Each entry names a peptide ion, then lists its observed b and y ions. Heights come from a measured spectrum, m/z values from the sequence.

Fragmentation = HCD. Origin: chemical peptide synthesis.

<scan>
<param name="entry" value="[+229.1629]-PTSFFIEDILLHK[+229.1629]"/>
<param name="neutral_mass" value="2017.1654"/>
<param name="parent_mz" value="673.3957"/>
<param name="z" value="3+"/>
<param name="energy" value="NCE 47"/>
<moz>257.171 313.713 376.276 428.271 513.335 515.303 626.419 662.371 739.503 809.440 852.587 922.524 1051.566 1166.593</moz>
<abundance>509 50 999 140 629 370 170 609 60 529 10 90 40 220</abundance>
<label>"y2²⁺" "y3²⁺" "y1" "b2" "y2" "b3" "y3" "b4" "y4" "b5" "y5" "b6" "b7" "b8"</label>
</scan>

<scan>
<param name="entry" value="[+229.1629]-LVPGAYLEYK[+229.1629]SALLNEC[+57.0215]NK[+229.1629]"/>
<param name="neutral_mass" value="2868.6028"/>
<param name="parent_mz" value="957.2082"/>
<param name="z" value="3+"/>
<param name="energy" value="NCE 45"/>
<moz>343.254 376.276 442.323 490.319 596.397 650.349 667.434 779.392 830.497 893.435 943.581 1006.519 1072.624 1119.603 1190.640 1277.672</moz>
<abundance>999 160 340 60 50 90 60 40 40 50 10 30 20 20 10 20</abundance>
<label>"b1" "y1" "b2" "y2" "b4" "y3" "b5" "y4" "b6" "y5" "b7" "y6" "b8" "y7" "y8" "y9"</label>
</scan>

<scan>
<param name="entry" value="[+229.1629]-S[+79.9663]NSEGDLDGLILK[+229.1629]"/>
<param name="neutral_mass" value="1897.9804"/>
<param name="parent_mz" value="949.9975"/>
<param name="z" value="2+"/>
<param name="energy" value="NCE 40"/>
<moz>376.276 397.169 489.360 511.211 598.244 602.444 715.528 727.286 772.549 887.576 899.335 1000.660 1115.687 1127.446 1172.709 1184.467 1297.551 1301.751 1388.783 1502.826</moz>
<abundance>999 150 759 20 30 310 80 40 669 110 100 180 30 40 60 20 30 30 20 10</abundance>
<label>"y1" "b1" "y2" "b2" "b3" "y3" "y4" "b4" "y5" "y6" "b6" "y7" "y8" "b8" "y9" "b9" "b10" "y10" "y11" "y12"</label>
</scan>

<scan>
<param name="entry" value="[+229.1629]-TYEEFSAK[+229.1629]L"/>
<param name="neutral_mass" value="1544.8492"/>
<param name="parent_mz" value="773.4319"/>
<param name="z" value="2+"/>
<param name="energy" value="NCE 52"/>
<moz>331.218 489.360 494.281 560.397 623.324 647.429 752.366 794.497 899.435 986.467</moz>
<abundance>999 90 270 40 390 30 220 10 40 20</abundance>
<label>"b1" "y2" "b2" "y3" "b3" "y4" "b4" "y5" "b5" "b6"</label>
</scan>

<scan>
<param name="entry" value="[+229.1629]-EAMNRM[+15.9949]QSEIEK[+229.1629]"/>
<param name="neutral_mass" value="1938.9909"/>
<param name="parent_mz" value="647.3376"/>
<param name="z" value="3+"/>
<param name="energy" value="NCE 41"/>
<moz>359.213 376.276 416.221 430.250 505.318 561.290 618.402 661.805 675.333 747.445 831.434 834.477 962.536 1564.730</moz>
<abundance>629 969 280 669 999 659 759 50 480 370 80 569 210 300</abundance>
<label>"b1" "y1" "b5²⁺" "b2" "y2" "b3" "y3" "b9²⁺" "b4" "y4" "b5" "y5" "y6" "b11"</label>
</scan>

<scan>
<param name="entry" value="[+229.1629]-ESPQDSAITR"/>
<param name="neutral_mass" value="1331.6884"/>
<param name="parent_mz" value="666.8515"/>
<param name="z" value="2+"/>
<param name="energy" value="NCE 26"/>
<moz>175.119 276.167 359.213 389.251 446.245 460.288 547.320 662.347 671.356 786.383 887.458 944.452 974.490 1057.536 1158.584</moz>
<abundance>140 20 220 10 160 20 999 20 20 889 150 90 210 100 80</abundance>
<label>"y1" "y2" "b1" "y3" "b2" "y4" "y5" "y6" "b4" "b5" "y8" "b7" "y9" "b8" "b9"</label>
</scan>

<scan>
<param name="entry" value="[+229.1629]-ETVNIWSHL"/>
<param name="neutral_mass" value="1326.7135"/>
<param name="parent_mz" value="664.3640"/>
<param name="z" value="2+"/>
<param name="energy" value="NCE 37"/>
<moz>132.102 269.161 356.193 359.213 460.260 542.272 559.329 598.817 655.356 673.372 786.456 972.535 1059.567</moz>
<abundance>30 729 250 130 170 70 260 30 50 999 819 250 250</abundance>
<label>"y1" "y2" "y3" "b1" "b2" "y4" "b3" "b8²⁺" "y5" "b4" "b5" "b6" "b7"</label>
</scan>

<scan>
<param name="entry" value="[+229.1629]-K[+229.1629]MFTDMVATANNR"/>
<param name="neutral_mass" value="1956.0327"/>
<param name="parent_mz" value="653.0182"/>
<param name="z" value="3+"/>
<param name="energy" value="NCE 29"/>
<moz>175.119 289.162 294.218 359.738 403.205 433.272 474.242 483.796 541.309 575.290 587.428 606.830 646.327 656.364 691.882 718.469 742.406 745.395 777.925 834.946 876.436 891.968 991.463 1081.612 1092.510 1212.652 1239.579 1311.721 1370.619</moz>
<abundance>110 20 80 110 20 120 50 80 999 110 20 380 280 280 210 10 90 140 20 30 280 60 90 50 90 30 40 10 60</abundance>
<label>"y1" "y2" "b1²⁺" "b2²⁺" "y3" "b3²⁺" "y4" "b4²⁺" "b5²⁺" "y5" "b1" "b6²⁺" "y6" "b7²⁺" "b8²⁺" "b2" "b9²⁺" "y7" "b10²⁺" "b11²⁺" "y8" "b12²⁺" "y9" "b5" "y10" "b6" "y11" "b7" "y12"</label>
</scan>

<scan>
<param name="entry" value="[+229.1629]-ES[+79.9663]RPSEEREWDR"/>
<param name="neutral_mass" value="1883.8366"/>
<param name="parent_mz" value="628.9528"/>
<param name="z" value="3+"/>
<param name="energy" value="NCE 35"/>
<moz>175.119 290.146 359.213 381.188 445.709 476.225 605.268 855.870 995.440</moz>
<abundance>999 20 150 80 310 60 50 110 10</abundance>
<label>"y1" "y2" "b1" "y5²⁺" "y6²⁺" "y3" "y4" "b11²⁺" "b6"</label>
</scan>

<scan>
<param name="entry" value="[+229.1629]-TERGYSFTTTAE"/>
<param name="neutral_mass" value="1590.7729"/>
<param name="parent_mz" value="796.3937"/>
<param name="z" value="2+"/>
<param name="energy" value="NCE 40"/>
<moz>148.060 219.098 320.145 331.218 460.260 462.243 535.777 586.301 636.825 687.349 722.867 836.446 923.478 1070.547 1171.594</moz>
<abundance>999 979 100 360 330 370 300 739 659 689 200 140 190 150 190</abundance>
<label>"y1" "y2" "y3" "b1" "b2" "b6²⁺" "b7²⁺" "b8²⁺" "b9²⁺" "b10²⁺" "b11²⁺" "b5" "b6" "b7" "b8"</label>
</scan>